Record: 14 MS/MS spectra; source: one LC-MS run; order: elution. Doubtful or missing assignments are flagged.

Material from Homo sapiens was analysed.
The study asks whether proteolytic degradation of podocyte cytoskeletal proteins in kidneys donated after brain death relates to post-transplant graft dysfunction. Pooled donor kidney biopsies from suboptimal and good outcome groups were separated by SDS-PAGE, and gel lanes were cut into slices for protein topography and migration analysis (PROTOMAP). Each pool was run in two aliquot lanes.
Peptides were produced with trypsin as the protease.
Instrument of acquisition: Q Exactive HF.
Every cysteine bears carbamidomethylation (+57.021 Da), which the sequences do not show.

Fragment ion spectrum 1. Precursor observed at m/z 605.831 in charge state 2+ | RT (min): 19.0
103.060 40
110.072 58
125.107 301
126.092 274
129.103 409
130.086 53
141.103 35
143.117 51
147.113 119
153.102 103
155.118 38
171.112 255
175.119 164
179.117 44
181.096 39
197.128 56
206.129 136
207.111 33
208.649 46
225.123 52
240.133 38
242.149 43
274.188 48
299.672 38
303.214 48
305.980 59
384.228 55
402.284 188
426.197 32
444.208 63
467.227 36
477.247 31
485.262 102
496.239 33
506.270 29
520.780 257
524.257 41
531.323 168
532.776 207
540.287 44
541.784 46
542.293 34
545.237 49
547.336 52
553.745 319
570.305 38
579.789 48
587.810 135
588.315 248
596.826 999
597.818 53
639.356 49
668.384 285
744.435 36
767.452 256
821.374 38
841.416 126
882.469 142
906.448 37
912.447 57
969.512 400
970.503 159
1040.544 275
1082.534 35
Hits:
  (+42.01)-KASDVHEVRK | strong
Mods: acetylation on the N-terminus | Molecular formula: C51H87N17O17 | From protein: Pyruvate kinase PKM (PKM, P14618)
Labelled peaks:
596.826 → precursor-H2O 2+
129.103 → y(1)-H2O
969.512 → y(8)
668.384 → y(5)
1040.544 → y(9)
520.780 → y(9) 2+
767.452 → y(6)
171.112 → b(1)
532.776 → b(9) 2+
402.284 → y(3)
531.323 → y(4)
882.469 → y(7)
147.113 → y(1)
485.262 → y(8) 2+
444.208 → b(4)
110.072 → Imm-H
384.228 → y(6) 2+
130.086 → y(1)-NH3
225.123 → b(2)-NH3
143.117 → a(1)
303.214 → y(2)
242.149 → b(2)
524.257 → b(9)-NH3 2+
426.197 → b(4)-H2O

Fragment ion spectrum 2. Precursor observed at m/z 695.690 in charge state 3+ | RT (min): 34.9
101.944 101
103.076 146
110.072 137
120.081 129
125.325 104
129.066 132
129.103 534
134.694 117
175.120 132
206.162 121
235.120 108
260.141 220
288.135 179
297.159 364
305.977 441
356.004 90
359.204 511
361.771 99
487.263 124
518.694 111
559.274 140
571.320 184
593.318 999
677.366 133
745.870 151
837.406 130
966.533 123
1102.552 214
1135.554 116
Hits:
  KAFTEVTQTELQDPHPSR with an M+1 precursor | weak
Labelled peaks:
593.318 → y(5)
359.204 → y(3)
297.159 → y(5) 2+
745.870 → y(13)-NH3 2+
559.274 → b(10)-H2O 2+
110.072 → Imm-H
175.120 → y(1)
120.081 → Imm-F
1135.554 → b(10)
235.120 → internal-PH

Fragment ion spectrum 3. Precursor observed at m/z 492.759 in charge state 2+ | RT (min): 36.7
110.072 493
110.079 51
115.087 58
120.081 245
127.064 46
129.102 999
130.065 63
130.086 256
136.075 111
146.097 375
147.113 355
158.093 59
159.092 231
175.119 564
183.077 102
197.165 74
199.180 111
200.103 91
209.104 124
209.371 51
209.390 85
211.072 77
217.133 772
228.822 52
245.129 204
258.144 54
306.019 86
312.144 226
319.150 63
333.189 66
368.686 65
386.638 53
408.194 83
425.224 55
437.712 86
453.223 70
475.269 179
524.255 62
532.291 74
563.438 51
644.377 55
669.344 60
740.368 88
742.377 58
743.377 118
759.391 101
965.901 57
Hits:
  (+26.02)-AFAHAQWK | strong
Mods: an acetaldehyde adduct on the N-terminus | From protein: UDP-glucuronosyltransferase 1A9 (UGT1A9, O60656)
Labelled peaks:
129.102 → y(1)-H2O
217.133 → a(2)
110.072 → Imm-H
147.113 → y(1)
130.086 → y(1)-NH3
120.081 → Imm-F
159.092 → Imm-W
245.129 → b(2)
532.291 → y(4)
453.223 → b(4)
333.189 → y(2)
524.255 → b(5)
669.344 → y(5)

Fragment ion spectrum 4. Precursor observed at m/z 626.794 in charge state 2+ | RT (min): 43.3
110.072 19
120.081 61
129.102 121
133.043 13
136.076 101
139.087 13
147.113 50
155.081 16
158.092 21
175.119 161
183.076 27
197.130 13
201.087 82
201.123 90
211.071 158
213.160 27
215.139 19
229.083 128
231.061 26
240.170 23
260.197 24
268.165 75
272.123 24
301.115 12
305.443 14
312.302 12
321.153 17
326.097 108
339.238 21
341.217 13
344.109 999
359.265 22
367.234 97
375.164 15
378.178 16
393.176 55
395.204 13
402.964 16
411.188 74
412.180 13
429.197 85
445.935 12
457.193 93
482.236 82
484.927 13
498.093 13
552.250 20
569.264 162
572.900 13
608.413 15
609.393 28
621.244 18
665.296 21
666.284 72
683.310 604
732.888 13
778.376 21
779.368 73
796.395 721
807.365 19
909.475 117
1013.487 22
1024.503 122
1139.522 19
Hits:
  (+42.01)-ADDIINSSGYR | strong
Mods: acetylation on the N-terminus | Molecular formula: C52H81N15O21 | From protein: Acyl-coenzyme A synthetase ACSM2B, mitochondrial (ACSM2B, Q68CK6)
Labelled peaks:
344.109 → b(3)
796.395 → y(7)
683.310 → y(6)
569.264 → y(5)
175.119 → y(1)
211.071 → b(2)-H2O
229.083 → b(2)
1024.503 → y(9)
909.475 → y(8)
326.097 → b(3)-H2O
136.076 → Imm-Y
457.193 → b(4)
429.197 → a(4)
482.236 → y(4)
201.087 → a(2)
779.368 → y(7)-NH3
666.284 → y(6)-NH3
231.061 → internal-DD
778.376 → y(7)-H2O
665.296 → y(6)-H2O
158.092 → y(1)-NH3
1139.522 → y(10)
321.153 → y(2)-NH3
378.178 → y(3)-NH3
395.204 → y(3)
341.217 → internal-IIN

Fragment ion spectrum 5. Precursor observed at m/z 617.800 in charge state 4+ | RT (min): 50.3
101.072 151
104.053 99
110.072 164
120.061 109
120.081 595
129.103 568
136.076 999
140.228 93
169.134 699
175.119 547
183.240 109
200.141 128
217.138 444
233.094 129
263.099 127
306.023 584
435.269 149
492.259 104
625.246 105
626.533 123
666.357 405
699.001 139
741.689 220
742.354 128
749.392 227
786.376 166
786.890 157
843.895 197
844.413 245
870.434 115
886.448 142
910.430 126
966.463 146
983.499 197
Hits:
  LMEYYDRHFTQPHAQDFLR with an M+1 precursor | strong
Mods: none | Molecular formula: C112H159N31O31S | From protein: Malonate--CoA ligase ACSF3, mitochondrial (ACSF3, Q4G176)
Labelled peaks:
136.076 → Imm-Y
120.081 → Imm-F
175.119 → y(1)
217.138 → a(2)
749.392 → y(6)
741.689 → y(17) 3+
983.499 → y(8)
110.072 → Imm-H
101.072 → Imm-Q
435.269 → y(3)
966.463 → y(8)-NH3
886.448 → y(7)
263.099 → internal-DF
492.259 → y(8) 2+
104.053 → Imm-M

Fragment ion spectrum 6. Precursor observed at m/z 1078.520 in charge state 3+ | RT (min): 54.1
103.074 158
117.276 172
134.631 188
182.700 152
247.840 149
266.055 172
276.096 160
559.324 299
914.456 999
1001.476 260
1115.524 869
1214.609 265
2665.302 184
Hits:
  ASDESVLSMHKVCEAGGLFVNSPEEPSLSR with an M+1 precursor | weak
Labelled peaks:
914.456 → y(8)
1115.524 → y(10)
559.324 → y(5)
1214.609 → y(11)
1001.476 → y(9)

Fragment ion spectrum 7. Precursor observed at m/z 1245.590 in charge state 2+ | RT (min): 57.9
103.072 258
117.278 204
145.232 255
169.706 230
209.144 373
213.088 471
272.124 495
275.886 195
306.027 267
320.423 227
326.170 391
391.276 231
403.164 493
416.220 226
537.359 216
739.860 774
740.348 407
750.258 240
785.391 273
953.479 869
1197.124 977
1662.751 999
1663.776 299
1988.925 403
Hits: unidentified

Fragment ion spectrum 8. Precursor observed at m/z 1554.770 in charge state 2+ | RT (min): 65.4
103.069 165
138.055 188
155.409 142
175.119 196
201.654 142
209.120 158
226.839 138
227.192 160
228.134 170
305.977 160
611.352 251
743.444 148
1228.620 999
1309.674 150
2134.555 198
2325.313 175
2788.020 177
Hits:
  NIAQIAVVM(+15.99)GSCTAGGAYVPAMADENIIVR with an M+1 precursor | weak
Labelled peaks:
611.352 → b(6)
175.119 → y(1)
228.134 → b(2)
743.444 → y(6)

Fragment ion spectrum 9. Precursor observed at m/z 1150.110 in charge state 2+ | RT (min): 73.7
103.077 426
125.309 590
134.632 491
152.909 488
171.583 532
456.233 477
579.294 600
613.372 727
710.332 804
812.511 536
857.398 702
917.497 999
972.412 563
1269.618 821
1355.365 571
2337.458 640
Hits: unidentified

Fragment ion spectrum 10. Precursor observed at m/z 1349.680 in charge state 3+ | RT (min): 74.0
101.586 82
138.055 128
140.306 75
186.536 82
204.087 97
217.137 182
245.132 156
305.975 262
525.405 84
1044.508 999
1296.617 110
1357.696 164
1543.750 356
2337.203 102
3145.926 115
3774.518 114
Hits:
  MLLQQDLSSYKFPHLQNCVTVGESLLPETLENWR with an M+1 precursor | weak
  MLLQQDLSSYKFPHLQN(+0.98)CVTVGESLLPETLENWR | very weak
Labelled peaks under the best match:
1044.508 → y(8)
1543.750 → y(13)
217.137 → a(2)
1357.696 → y(11)
245.132 → b(2)

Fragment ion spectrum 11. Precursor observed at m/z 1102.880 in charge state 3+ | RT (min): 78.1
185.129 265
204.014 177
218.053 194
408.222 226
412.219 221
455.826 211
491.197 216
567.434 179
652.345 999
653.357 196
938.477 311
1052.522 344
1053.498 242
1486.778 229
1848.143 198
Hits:
  ALTVSSAMQAGTVWINCYNALNAQSPFGGFK with an M+3 precursor | weak
Labelled peaks:
652.345 → y(6)
1052.522 → y(10)
938.477 → y(9)
185.129 → b(2)
408.222 → y(4)

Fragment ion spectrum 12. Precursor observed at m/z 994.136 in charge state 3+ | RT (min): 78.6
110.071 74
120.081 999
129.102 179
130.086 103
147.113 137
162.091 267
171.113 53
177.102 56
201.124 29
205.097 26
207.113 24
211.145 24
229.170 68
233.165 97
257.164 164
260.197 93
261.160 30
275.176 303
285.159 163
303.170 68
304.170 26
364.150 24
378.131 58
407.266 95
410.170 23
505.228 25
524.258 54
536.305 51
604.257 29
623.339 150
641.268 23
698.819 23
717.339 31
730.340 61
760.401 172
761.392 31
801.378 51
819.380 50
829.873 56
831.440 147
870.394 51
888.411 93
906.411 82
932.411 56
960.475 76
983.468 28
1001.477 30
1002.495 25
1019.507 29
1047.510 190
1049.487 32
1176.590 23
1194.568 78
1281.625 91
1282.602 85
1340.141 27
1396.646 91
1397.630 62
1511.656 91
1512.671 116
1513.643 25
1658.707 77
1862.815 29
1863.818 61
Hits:
  (+42.01)-FISDKDASIVGFFDDSFSEAHSEFLK | strong
Mods: acetylation on the N-terminus | Molecular formula: C137H194N30O45 | From protein: Protein disulfide-isomerase A3 (PDIA3, P30101)
Labelled peaks:
120.081 → Imm-F
275.176 → a(2)
162.091 → a(1)
1047.510 → y(9)
129.102 → y(1)-H2O
760.401 → y(6)
285.159 → b(2)-H2O
623.339 → y(5)
831.440 → y(7)
147.113 → y(1)
1512.671 → y(13) isotope
130.086 → y(1)-NH3
233.165 → internal-FL-CO
407.266 → y(3)
888.411 → b(8)-H2O
260.197 → y(2)
1396.646 → y(12)
1281.625 → y(11)
1511.656 → y(13)
906.411 → b(8)
1194.568 → y(10)
1658.707 → y(14)
960.475 → y(8)
110.071 → Imm-H
303.170 → b(2)
1863.818 → y(16) isotope
730.340 → b(6)-H2O
378.131 → internal-FDD
829.873 → y(14) 2+
177.102 → internal-GF-CO
524.258 → y(9) 2+
536.305 → y(4)
801.378 → b(7)-H2O
819.380 → b(7)
261.160 → internal-FL
1001.477 → b(9)-H2O
1019.507 → b(9)
201.124 → internal-IS
1862.815 → y(16)
205.097 → internal-GF
1002.495 → b(9)-NH3
505.228 → b(4)
364.150 → internal-FSE
410.170 → internal-FFD
698.819 → y(12) 2+
1176.590 → y(10)-H2O

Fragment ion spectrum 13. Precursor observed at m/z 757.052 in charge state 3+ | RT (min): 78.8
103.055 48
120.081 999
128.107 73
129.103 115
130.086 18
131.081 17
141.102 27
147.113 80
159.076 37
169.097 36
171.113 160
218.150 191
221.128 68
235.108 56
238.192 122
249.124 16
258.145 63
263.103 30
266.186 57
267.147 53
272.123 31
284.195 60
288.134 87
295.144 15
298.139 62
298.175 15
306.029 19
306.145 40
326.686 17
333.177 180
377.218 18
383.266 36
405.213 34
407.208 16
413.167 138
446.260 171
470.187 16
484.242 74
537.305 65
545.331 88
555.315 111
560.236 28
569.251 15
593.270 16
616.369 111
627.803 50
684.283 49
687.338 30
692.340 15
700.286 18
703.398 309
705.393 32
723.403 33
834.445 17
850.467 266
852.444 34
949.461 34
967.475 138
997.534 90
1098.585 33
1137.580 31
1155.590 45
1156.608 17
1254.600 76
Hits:
  (+42.01)-IKVGDPAEDFGTFFSAVIDAK | strong
Mods: acetylation on the N-terminus | Molecular formula: C105H157N23O33 | From protein: Delta-1-pyrroline-5-carboxylate dehydrogenase, mitochondrial (ALDH4A1, P30038)
Labelled peaks:
120.081 → Imm-F
703.398 → y(7)
850.467 → y(8)
218.150 → y(2)
333.177 → y(3)
446.260 → y(4)
171.113 → internal-AV
413.167 → internal-DPAE
967.475 → b(9)
129.103 → y(1)-H2O
616.369 → y(6)
555.315 → b(5)
997.534 → y(9)
545.331 → y(5)
288.134 → internal-FGT-H2O
147.113 → y(1)
1254.600 → b(12)-H2O
484.242 → b(9) 2+
128.107 → a(1)
221.128 → internal-TF-CO
537.305 → b(5)-H2O
258.145 → internal-SAV
298.139 → internal-PAE
284.195 → b(2)
266.186 → b(2)-H2O
235.108 → internal-FS
267.147 → internal-FF-CO
627.803 → b(12)-H2O 2+
1155.590 → y(11)
306.145 → internal-FGT
159.076 → internal-GT
169.097 → internal-PA
383.266 → b(3)
405.213 → internal-FSAV
852.444 → b(8)
949.461 → b(9)-H2O
723.403 → b(7)
1098.585 → y(10)
705.393 → b(7)-H2O
1137.580 → y(11)-H2O
272.123 → internal-VGD
263.103 → internal-DF
560.236 → internal-PAEDF
141.102 → internal-PA-CO
130.086 → y(1)-NH3
834.445 → b(8)-H2O
131.081 → internal-GT-CO
326.686 → b(6) 2+
249.124 → internal-TF
295.144 → internal-FF

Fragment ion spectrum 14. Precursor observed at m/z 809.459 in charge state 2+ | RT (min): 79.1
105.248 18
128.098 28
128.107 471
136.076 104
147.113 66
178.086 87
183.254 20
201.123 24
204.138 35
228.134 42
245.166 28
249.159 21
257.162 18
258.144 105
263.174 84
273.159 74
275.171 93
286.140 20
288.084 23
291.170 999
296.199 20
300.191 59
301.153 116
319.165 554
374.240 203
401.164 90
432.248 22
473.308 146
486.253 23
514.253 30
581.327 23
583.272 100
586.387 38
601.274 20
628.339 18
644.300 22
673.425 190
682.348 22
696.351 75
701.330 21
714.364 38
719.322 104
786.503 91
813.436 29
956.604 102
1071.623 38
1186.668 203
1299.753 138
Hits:
  (+42.01)-IYIDDGLISLVVQK | strong
Mods: acetylation on the N-terminus | Molecular formula: C75H124N16O23 | From protein: Pyruvate kinase PKLR (PKLR, P30613)
Labelled peaks:
291.170 → a(2)
319.165 → b(2)
128.107 → a(1)
374.240 → y(3)
1186.668 → y(11)
673.425 → y(6)
473.308 → y(4)
1299.753 → y(12)
301.153 → b(2)-H2O
258.144 → y(2)-NH3
136.076 → Imm-Y
719.322 → b(6)
956.604 → y(9)
275.171 → y(2)
786.503 → y(7)
401.164 → internal-IDDG
147.113 → y(1)
300.191 → internal-SLV
228.134 → internal-VQ
586.387 → y(5)
201.123 → internal-IS
288.084 → internal-DDG
644.300 → b(5)-H2O
432.248 → b(3)
286.140 → internal-DGL
257.162 → y(2)-H2O